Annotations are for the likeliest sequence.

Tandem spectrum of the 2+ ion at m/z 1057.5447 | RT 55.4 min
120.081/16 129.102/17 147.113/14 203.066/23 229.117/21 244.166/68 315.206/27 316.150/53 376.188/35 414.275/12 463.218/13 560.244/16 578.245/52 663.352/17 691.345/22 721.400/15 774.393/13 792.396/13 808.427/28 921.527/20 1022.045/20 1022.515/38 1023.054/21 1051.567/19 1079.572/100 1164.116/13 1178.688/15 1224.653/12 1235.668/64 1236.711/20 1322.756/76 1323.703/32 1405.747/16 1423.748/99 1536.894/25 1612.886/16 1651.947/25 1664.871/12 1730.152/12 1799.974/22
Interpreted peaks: y1 +K = 147.113 | y2 +P = 244.166 | y3 +A = 315.206 | y4 +V = 414.275 | y7 +GSY = 721.400 | y8 +S = 808.427 | y11 +GTL = 1079.572 | y13 +GV = 1235.668 | y15 +TS = 1423.748 | b2 +SD = 203.066 | b3 +L = 316.150 | b4 +F = 463.218 | b5 +D = 578.245 | y1-18 = 129.102 | y15-18 = 1405.747 | b5-18 = 560.244 | internal DL = 229.117 | internal DLF = 376.188 | Imm-F = 120.081
Ranking:
  SDLFDLTSGVGTLSGSYVAPK (probable)
Modifications: none | Formula: C94H148N22O33 | Explained intensity: 60% | Bond coverage: 13 of 20 | Organism: Homo sapiens | Neutral mass: 2113.075 Da | Residues whose order the peaks leave open: S1-D2, T7-S8, G9-V10, G11-L13, G15-Y17

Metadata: Sample organism: Homo sapiens. Peptides were fragmented with HCD.